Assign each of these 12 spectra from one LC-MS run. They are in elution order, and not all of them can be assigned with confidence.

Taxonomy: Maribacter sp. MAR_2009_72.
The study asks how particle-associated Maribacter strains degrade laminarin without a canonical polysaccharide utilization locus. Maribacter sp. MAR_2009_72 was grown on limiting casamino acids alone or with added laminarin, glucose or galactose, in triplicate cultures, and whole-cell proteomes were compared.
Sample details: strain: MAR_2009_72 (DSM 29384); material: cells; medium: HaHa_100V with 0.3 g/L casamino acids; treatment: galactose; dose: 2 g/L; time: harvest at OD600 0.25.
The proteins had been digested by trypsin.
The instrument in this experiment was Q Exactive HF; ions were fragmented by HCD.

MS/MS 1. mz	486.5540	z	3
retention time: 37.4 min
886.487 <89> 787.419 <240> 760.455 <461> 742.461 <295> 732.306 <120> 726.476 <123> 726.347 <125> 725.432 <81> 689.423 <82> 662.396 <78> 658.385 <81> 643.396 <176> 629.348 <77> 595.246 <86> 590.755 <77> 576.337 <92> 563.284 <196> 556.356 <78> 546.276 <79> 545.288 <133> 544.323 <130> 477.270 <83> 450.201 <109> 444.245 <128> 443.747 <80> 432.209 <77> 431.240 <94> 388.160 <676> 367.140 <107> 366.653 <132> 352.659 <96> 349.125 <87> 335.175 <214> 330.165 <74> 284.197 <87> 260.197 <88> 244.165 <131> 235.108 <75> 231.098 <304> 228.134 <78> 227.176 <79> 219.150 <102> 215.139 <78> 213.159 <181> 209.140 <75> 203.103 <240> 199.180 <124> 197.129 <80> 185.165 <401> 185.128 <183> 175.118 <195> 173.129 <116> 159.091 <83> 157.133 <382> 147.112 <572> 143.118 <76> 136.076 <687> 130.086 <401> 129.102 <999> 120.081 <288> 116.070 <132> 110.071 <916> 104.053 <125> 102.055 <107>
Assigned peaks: 147.11: y1; 335.18: y3; 450.20: y4; 563.28: y5; 726.35: y6; 432.21: y7^2; 367.14: b3; 595.25: b5; 732.31: b6; 366.65: b6^2; 590.76: b10^2; 129.10: y1-H2O; 130.09: y1-NH3; 349.13: b3-H2O; 102.06: immonium E; 104.05: immonium M; 110.07: immonium H; 136.08: immonium Y
First choice: DNHVEHYLN(deam)GMK
Confidence in the match: almost certain, 99%
Other possibilities: nothing close

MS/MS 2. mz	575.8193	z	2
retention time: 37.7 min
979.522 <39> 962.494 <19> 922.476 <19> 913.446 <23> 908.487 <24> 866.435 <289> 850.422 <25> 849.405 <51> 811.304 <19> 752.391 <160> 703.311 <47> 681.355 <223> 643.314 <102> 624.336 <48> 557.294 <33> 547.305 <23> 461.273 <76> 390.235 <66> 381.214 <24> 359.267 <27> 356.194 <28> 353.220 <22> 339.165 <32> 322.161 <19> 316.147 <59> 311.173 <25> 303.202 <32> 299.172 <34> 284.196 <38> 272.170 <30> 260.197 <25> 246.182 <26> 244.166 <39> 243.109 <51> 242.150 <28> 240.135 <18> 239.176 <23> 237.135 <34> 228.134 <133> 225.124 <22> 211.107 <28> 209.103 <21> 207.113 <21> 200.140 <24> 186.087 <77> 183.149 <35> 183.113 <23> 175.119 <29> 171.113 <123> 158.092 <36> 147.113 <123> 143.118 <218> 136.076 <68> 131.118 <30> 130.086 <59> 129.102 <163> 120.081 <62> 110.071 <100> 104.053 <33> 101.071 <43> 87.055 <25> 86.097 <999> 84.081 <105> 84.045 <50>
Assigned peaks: 147.11: y1; 246.18: y2; 303.20: y3; 390.24: y4; 461.27: y5; 624.34: y6; 681.36: y7; 752.39: y8; 866.44: y9; 979.52: y10; 171.11: b2; 284.20: b3; 129.10: y1-H2O; 130.09: y1-NH3; 849.41: y9-NH3; 962.49: y10-NH3; 381.21: b4-NH3; 143.12: a2; 158.09: int. NA-CO; 186.09: int. NA; 200.14: int. IN-CO; 228.13: int. IN; 243.11: int. NAG; 299.17: int. INA; 356.19: int. INAG; 84.08: immonium K-NH3; 86.10: immonium L/I; 87.06: immonium N; 136.08: immonium Y
First choice: GLINAGYASGVK via the M+1 peak
Confidence in the match: almost certain, 99%
Other possibilities: nothing close

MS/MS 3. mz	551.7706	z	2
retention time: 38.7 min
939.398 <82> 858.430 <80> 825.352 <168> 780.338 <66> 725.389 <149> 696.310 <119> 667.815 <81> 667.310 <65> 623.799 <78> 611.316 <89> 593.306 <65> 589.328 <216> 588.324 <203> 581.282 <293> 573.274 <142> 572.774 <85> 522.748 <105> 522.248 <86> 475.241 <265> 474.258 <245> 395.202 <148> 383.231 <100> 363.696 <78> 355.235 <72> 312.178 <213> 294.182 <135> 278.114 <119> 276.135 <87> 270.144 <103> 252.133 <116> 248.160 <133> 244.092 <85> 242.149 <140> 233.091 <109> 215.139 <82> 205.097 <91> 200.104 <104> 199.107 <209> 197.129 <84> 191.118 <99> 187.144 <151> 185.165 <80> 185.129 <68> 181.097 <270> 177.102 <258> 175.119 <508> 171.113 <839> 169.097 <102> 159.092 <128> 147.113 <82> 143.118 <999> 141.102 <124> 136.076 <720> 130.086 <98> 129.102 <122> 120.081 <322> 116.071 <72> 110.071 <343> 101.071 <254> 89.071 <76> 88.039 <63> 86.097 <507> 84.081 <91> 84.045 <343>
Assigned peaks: 147.11: y1; 248.16: y2; 474.26: y4; 611.32: y5; 205.10: b2; 129.10: y1-H2O; 130.09: y1-NH3; 593.31: y5-H2O; 177.10: a2; 84.05: immonium E-H2O; 84.08: immonium K-NH3; 110.07: immonium H; 120.08: immonium F; 159.09: immonium W
First choice: GFTWHPETK
Confidence in the match: more likely than not, 80%
Other possibilities: nothing close

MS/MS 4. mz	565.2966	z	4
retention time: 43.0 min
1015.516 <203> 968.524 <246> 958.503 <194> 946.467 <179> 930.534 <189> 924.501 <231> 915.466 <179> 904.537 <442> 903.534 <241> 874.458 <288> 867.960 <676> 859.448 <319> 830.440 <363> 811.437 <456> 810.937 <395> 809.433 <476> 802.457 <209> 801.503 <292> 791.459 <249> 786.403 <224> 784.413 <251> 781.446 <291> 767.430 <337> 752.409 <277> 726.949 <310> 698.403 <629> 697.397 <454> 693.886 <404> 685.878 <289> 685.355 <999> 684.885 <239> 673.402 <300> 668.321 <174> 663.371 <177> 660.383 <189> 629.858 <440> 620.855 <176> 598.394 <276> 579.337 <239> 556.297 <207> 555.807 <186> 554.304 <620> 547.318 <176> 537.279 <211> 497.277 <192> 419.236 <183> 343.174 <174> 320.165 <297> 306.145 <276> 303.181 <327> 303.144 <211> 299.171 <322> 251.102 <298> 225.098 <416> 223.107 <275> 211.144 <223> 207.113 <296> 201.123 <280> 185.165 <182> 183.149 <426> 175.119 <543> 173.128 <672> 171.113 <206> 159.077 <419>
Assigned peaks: 673.40: y5; 801.50: y6; 930.53: y7; 579.34: y9^2; 629.86: y10^2; 693.89: y11^2; 767.43: y12^2; 810.94: y13^2; 867.96: y14^2; 924.50: y15^2; 159.08: b2; 620.86: y10-H2O^2; 684.89: y11-H2O^2; 859.45: y14-NH3^2; 811.44: y13^2 isotope
First choice: SAYSINSFQTNLEKEQLRK via the M+2 peak
Confidence in the match: almost certain, 99%
Other possibilities: nothing close

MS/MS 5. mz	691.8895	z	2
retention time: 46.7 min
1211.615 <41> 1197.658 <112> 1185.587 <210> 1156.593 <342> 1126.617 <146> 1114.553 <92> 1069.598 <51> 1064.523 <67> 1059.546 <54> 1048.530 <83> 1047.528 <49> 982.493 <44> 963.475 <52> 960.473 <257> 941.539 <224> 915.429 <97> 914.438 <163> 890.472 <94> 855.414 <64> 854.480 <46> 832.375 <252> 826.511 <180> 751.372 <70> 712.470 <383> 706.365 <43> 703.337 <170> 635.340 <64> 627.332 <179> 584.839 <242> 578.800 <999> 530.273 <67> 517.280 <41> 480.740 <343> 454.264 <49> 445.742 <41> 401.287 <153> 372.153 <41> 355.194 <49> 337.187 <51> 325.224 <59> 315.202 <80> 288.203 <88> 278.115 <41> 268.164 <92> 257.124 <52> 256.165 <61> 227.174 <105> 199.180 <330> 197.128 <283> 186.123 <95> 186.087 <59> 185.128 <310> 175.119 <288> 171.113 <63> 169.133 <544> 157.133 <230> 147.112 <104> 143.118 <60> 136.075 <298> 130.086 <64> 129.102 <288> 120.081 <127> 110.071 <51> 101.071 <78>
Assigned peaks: 175.12: y1; 288.20: y2; 401.29: y3; 712.47: y6; 826.51: y7; 941.54: y8; 1069.60: y9; 1126.62: y10; 1197.66: y11; 185.13: b2; 256.17: b3; 157.13: a2; 257.12: int. AGQ; 372.15: int. AGQD; 101.07: immonium Q
First choice: ALAGQDNPTIILR via the M+1 peak
Confidence in the match: highly likely, 90%
Other possibilities: nothing close

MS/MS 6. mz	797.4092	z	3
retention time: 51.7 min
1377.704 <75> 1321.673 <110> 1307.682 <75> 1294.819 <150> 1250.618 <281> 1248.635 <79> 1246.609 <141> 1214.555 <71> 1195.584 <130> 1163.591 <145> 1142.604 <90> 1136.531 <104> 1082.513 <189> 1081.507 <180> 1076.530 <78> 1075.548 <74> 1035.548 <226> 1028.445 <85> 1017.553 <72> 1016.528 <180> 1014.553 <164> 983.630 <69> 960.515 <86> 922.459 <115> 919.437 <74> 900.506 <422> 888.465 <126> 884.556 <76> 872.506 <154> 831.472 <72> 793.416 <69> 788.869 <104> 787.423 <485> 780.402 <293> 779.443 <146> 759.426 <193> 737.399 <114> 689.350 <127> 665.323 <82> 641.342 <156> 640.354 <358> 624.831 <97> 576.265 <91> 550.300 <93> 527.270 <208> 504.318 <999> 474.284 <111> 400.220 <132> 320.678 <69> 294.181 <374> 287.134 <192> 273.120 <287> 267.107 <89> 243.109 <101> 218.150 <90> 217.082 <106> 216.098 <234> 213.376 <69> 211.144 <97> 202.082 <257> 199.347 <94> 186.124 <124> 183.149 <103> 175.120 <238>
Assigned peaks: 294.18: y2; 504.32: y4; 831.47: y7; 960.52: y8; 1075.55: y9; 1246.61: y11; 527.27: b4; 640.35: b5; 320.68: b5^2; 787.42: b6; 900.51: b7; 1014.55: b8; 1142.60: b9; 759.43: a6; 872.51: a7
First choice: RQNQLFINQGNDENNVPIFK via the M+2 peak
Confidence in the match: almost certain, 99%
Other possibilities: nothing close

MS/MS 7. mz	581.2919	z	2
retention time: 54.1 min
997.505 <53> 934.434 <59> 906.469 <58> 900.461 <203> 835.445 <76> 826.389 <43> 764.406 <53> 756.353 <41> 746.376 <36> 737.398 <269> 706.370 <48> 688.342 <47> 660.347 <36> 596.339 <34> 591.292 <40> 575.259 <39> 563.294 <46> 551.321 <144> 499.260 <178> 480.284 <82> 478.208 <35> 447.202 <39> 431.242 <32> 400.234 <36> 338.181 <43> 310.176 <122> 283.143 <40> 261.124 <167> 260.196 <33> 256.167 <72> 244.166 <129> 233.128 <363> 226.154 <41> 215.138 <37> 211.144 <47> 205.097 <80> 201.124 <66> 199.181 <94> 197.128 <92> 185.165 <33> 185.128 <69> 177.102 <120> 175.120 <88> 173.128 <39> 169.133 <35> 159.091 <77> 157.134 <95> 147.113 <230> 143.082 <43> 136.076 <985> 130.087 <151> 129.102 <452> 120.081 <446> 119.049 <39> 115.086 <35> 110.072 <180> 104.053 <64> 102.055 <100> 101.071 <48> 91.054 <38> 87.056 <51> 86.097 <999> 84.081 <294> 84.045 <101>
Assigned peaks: 147.11: y1; 310.18: y2; 480.28: y4; 551.32: y5; 737.40: y6; 900.46: y7; 997.51: y8; 499.26: y8^2; 261.12: b2; 129.10: y1-H2O; 130.09: y1-NH3; 233.13: a2; 447.20: int. PYW; 478.21: int. YWAG; 575.26: int. PYWAG; 688.34: int. PYWAGI; 84.08: immonium K-NH3; 86.10: immonium L/I; 136.08: immonium Y; 159.09: immonium W
First choice: YPYWAGIYK via the M+1 peak
Confidence in the match: almost certain, 99%
Other possibilities: nothing close

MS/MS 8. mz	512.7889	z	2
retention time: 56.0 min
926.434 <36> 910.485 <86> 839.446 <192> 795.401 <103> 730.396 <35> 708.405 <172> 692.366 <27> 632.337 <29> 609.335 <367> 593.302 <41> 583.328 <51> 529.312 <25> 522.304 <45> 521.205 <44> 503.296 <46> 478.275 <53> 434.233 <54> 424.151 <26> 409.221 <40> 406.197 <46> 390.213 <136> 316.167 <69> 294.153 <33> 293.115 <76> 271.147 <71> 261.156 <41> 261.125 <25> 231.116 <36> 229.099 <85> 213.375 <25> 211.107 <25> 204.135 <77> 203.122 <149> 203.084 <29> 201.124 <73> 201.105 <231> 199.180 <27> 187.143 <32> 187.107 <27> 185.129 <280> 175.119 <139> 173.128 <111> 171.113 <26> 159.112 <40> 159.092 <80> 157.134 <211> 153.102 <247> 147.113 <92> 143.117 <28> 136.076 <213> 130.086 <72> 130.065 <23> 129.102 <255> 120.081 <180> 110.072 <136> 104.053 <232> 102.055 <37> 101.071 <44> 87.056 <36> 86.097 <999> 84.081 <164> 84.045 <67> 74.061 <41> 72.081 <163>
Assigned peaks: 175.12: y1; 409.22: y3; 522.30: y4; 609.34: y5; 708.41: y6; 839.45: y7; 910.49: y8; 185.13: b2; 316.17: b3; 157.13: a2; 159.11: int. VS-CO; 173.13: int. SL-CO; 187.11: int. VS; 201.12: int. SL; 203.08: int. AM; 203.12: int. MV-CO; 231.12: int. MV; 72.08: immonium V; 86.10: immonium L/I; 104.05: immonium M; 120.08: immonium F
First choice: IAMVSLSFR via the M+1 peak
Confidence in the match: almost certain, 99%
Other possibilities: nothing close

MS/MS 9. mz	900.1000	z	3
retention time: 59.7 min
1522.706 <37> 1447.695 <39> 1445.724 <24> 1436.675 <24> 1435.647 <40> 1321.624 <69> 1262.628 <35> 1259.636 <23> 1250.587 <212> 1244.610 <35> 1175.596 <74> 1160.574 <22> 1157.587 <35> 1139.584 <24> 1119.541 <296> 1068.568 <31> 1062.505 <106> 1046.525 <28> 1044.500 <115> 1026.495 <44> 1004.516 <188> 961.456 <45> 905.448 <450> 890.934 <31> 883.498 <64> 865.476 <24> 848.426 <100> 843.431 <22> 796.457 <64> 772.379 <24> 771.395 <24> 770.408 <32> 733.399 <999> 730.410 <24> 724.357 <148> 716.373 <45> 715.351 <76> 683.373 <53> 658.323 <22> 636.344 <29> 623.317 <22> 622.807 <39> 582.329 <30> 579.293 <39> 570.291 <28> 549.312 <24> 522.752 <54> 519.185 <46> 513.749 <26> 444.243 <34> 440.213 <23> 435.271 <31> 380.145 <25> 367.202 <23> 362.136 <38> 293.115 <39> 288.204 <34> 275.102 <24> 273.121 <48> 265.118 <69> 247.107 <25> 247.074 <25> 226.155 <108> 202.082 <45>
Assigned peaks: 288.20: y2; 435.27: y3; 549.31: y4; 636.34: y5; 733.40: y6; 367.20: y6^2; 848.43: y7; 905.45: y8; 1004.52: y9; 1119.54: y10; 1250.59: y11; 1321.62: y12; 1435.65: y13; 1522.71: y14; 293.12: b2; 380.15: b3; 961.46: b9; 1062.51: b10; 1175.60: b11; 1262.63: b12; 1447.70: b14; 724.36: b14^2; 716.37: y6-NH3; 275.10: b2-H2O; 362.14: b3-H2O; 1044.50: b10-H2O; 522.75: b10-H2O^2; 1157.59: b11-H2O; 579.29: b11-H2O^2; 1244.61: b12-H2O; 622.81: b12-H2O^2; 715.35: b14-H2O^2; 265.12: a2; 202.08: int. SN; 226.16: int. PK; 247.07: int. MD; 273.12: int. SNA; 582.33: int. PKPSTA
First choice: EYSPKPSTATISNAMDVGDPSNFIR via the M+1 peak
Confidence in the match: almost certain, 99%
Other possibilities: nothing close

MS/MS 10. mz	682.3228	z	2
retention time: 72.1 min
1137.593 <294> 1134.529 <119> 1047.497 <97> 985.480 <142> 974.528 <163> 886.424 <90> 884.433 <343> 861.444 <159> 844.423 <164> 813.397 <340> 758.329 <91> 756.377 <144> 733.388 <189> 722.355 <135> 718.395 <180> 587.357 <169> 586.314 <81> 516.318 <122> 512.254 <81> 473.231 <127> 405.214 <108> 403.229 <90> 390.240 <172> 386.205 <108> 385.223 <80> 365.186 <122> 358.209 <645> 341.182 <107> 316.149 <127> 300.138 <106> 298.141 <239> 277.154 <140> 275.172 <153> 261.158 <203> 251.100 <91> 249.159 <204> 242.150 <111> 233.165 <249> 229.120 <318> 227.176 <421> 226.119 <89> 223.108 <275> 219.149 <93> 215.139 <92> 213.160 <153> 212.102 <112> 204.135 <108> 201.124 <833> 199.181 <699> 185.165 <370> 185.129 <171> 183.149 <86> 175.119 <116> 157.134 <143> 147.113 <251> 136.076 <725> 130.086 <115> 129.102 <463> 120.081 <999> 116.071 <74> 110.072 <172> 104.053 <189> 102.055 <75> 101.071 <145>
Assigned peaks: 147.11: y1; 365.19: y3; 512.25: y4; 756.38: y6; 813.40: y7; 884.43: y8; 1047.50: y9; 1134.53: y10; 229.12: b2; 316.15: b3; 129.10: y1-H2O; 130.09: y1-NH3; 298.14: b3-H2O; 201.12: a2; 226.12: int. AGP; 104.05: immonium M; 120.08: immonium F; 136.08: immonium Y
First choice: DLSYAGPFFSMK via the M+1 peak
Confidence in the match: almost certain, 99%
Other possibilities: nothing close

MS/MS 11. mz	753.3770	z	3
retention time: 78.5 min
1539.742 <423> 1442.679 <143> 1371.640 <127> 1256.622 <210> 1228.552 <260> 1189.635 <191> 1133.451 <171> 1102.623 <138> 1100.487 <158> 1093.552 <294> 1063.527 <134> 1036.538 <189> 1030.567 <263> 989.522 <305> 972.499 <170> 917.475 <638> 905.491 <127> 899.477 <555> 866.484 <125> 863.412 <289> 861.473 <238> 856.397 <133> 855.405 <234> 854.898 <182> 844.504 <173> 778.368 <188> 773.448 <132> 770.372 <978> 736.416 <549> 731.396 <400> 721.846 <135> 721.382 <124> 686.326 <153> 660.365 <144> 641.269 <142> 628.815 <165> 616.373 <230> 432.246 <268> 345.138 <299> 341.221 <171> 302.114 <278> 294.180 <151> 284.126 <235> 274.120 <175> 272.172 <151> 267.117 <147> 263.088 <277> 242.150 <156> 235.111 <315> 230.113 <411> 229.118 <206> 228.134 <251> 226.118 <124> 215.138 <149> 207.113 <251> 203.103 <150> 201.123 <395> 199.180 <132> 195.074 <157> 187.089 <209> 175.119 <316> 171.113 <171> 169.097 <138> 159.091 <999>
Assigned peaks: 432.25: y4; 616.37: y6; 731.40: y7; 917.48: y8; 1030.57: y9; 1100.49: b10; 1228.55: b11; 899.48: y8-H2O; 721.38: y13-H2O^2; 242.15: int. AIG; 341.22: int. AIGV; 159.09: immonium W
First choice: AGFGWE(me)HGPFQIWDAIGVEK
Confidence in the match: less likely, 35%
Other possibilities: nothing close

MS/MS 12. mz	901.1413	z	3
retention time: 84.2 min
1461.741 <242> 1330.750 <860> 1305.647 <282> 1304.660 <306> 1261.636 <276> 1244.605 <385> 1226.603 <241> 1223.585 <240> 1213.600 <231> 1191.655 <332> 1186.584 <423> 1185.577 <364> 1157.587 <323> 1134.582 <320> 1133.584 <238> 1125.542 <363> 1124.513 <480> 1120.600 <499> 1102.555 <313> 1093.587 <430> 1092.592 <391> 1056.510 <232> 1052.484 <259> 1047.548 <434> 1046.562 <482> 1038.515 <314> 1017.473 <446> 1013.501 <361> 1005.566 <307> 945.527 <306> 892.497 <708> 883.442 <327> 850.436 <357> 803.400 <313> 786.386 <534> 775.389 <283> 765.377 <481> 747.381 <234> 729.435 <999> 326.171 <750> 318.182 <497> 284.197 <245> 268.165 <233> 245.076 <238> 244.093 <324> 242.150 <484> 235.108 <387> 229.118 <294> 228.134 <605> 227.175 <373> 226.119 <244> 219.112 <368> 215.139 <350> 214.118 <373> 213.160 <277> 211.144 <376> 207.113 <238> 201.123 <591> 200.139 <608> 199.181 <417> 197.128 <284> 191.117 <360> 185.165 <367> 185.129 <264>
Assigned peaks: 729.44: y6; 892.50: y7; 1005.57: y8; 1120.60: y9; 1330.75: y11; 219.11: b2; 318.18: b3; 1124.51: b10; 1223.59: b11; 1133.58: y19-H2O^2; 191.12: a2; 326.17: int. PLD
First choice: AFVVTGQYEEVFPLDIYPMQLLK via the M+1 peak
Confidence in the match: highly likely, 90%
Other possibilities: nothing close